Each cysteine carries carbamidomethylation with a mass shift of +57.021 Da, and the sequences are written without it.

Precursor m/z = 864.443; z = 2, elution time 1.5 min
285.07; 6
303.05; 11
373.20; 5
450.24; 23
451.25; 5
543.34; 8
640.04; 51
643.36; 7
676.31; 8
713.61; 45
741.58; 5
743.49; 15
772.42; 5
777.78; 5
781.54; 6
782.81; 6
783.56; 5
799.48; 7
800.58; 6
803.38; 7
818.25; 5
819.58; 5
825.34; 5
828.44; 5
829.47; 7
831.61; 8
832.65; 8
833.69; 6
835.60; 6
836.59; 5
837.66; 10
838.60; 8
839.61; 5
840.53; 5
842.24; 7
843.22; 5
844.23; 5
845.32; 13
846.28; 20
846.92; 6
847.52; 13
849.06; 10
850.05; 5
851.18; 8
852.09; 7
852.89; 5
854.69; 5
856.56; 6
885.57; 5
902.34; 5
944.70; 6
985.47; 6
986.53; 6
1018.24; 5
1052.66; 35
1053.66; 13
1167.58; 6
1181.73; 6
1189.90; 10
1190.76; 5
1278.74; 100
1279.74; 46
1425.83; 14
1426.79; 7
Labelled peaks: 373.20: y(3), 543.34: y(5), 743.49: y(7), 856.56: y(8), 1052.66: y(10), 1181.73: y(11), 1278.74: y(12), 640.04: y(12)(2+), 1425.83: y(13), 713.61: y(13)(2+), 303.05: b(2), 450.24: b(3), 676.31: b(5), 985.47: b(8), 285.07: b(2)-H2O, 1167.58: b(10)-H2O, 451.25: b(3) 13C, 1053.66: y(10) 13C, 1279.74: y(12) 13C, 1426.79: y(13) 13C
Top hit: [Acetyl]-MEFPEPVISIAVEPK
P(correct): 0.75
Neutral mass: 1726.871 Da

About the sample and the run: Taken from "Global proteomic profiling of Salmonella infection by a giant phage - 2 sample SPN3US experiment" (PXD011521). The proteins had been digested by trypsin. Instrument for these spectra: LTQ Orbitrap Velos. Fragments were measured at unit resolution, so match them within 0.5 m/z.